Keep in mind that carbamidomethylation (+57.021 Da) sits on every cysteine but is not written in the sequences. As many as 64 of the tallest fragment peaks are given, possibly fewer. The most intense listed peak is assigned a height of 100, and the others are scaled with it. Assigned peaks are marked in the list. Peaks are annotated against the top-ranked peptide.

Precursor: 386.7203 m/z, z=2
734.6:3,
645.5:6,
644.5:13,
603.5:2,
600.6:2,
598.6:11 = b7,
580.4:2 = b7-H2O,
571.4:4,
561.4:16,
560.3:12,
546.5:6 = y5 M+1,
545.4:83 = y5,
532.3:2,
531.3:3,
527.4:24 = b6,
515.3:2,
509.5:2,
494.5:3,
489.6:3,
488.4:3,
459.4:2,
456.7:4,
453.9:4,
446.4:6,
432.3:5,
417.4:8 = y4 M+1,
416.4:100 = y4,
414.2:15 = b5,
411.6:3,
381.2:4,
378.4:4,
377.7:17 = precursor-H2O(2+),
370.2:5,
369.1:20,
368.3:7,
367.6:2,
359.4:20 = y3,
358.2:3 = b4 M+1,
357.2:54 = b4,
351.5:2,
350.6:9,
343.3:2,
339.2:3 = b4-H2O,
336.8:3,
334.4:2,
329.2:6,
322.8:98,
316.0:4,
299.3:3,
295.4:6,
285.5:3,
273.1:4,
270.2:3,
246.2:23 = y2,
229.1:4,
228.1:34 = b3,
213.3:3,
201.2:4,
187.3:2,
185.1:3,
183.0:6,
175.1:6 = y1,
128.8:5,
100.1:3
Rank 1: IGGEGLAR
Assignment confidence: toss-up

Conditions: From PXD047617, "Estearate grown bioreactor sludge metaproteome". The sample: organism: bioreactor sludge metagenome; material: anaerobic bioreactor sludge; extract: SDS-PAGE gel fraction, trypsin digest; method: nanoLC-MS/MS, LTQ-Orbitrap. Protein cleavage by trypsin. Peptide fragmentation: CID. Fragment m/z values are accurate only to about 0.5.